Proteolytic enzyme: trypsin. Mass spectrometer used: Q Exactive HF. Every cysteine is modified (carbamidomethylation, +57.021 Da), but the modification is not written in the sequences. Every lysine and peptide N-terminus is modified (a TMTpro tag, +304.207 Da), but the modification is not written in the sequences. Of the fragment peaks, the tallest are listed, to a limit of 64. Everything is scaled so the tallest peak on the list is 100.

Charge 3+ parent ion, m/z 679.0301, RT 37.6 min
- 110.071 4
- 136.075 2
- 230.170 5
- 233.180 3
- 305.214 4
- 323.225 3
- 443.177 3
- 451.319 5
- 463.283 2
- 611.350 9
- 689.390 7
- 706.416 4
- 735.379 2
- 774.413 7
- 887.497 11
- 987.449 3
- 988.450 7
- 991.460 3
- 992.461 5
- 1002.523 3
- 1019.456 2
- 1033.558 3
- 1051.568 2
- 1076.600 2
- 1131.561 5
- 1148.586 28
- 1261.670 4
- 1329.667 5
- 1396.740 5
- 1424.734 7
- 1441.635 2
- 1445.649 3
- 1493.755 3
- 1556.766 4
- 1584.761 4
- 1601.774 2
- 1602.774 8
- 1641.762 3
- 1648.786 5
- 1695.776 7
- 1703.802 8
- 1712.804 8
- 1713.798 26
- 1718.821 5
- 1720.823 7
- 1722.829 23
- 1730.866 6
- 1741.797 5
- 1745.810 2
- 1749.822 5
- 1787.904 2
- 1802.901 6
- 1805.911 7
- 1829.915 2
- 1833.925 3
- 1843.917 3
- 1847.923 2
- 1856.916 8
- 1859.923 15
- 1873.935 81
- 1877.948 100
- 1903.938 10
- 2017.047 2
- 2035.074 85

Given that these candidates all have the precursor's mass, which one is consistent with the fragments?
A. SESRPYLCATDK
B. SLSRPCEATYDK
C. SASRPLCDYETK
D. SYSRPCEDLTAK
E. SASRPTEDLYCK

It's E: SASRPTEDLYCK. Series b and y, matched ions: 3 for A, 3 for B, 6 for C, 2 for D and 14 for E.

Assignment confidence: very high, 99%
Explained peaks:
2035.07 prec
1148.59 b(8)
887.50 y(4)
611.35 y(2)
689.39 b(4)-NH3
1424.73 b(10)
774.41 y(3)
451.32 y(1)
1396.74 a(10)
1329.67 y(8)
1131.56 y(6)
1584.76 b(11)
1261.67 b(9)
305.21 intact tag
1556.77 a(11)
706.42 b(4)
1033.56 b(7)
1002.52 y(5)
136.08 imm Y
463.28 b(2)